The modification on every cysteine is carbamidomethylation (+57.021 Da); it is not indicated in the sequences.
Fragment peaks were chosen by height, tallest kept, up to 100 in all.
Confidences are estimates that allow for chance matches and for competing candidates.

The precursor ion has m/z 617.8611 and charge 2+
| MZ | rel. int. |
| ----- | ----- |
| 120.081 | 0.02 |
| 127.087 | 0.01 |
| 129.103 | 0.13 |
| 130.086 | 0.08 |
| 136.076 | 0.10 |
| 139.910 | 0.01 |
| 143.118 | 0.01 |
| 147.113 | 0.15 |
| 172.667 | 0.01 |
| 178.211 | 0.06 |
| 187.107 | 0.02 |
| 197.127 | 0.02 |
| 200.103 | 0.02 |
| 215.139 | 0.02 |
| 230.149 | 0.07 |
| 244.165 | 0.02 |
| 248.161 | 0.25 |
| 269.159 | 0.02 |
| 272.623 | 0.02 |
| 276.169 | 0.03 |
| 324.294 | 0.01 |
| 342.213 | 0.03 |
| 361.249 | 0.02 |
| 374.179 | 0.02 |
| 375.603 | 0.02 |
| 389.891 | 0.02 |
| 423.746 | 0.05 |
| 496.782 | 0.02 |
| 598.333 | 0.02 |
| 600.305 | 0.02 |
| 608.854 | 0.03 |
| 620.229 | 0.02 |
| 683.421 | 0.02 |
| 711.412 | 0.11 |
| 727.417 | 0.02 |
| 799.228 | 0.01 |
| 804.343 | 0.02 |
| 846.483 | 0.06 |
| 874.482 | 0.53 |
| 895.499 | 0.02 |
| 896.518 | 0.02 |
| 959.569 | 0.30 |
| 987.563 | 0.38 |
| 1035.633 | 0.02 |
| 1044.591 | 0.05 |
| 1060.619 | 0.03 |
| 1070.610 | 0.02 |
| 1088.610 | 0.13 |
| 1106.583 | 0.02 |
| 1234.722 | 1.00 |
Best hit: AQLRELYITK (confident)
Elemental formula: C56H95N15O16; Matched intensity: 86%; Cleavages seen: 6 of 9; Protein: Small ribosomal subunit protein eS7 (RpS7, Q962S0); Position in protein: 35-44; Taxon: Spodoptera frugiperda; Precursor neutral mass: 1233.708 Da; Order taken from the database: A1-Q2, L3-E5
Fragment assignments:
129.103: y1-18
130.086: y1-17
136.076: immonium Y
147.113: y1
197.127: internal IT-18
200.103: b2
215.139: internal IT
230.149: y2-18
248.161: y2
361.249: y3
598.333: b5
608.854: precursor-18^2
683.421: a6
711.412: b6
846.483: a7
874.482: b7
959.569: a8
987.563: b8
1035.633: y8
1060.619: a9
1070.610: b9-18
1088.610: b9
1234.722: precursor

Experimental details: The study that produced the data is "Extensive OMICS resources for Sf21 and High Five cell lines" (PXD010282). The study's record names Spodoptera frugiperda and Trichoplusia ni. Sample conditions: strain: High Five; material: cells; extract: tryptic peptides, high pH reversed-phase prefractionated; method: MaxQuant Andromeda peak list, HCD FTMS. Digested with trypsin. Processing: isotope clusters collapsed and converted to charge 1; other peaks left as measured.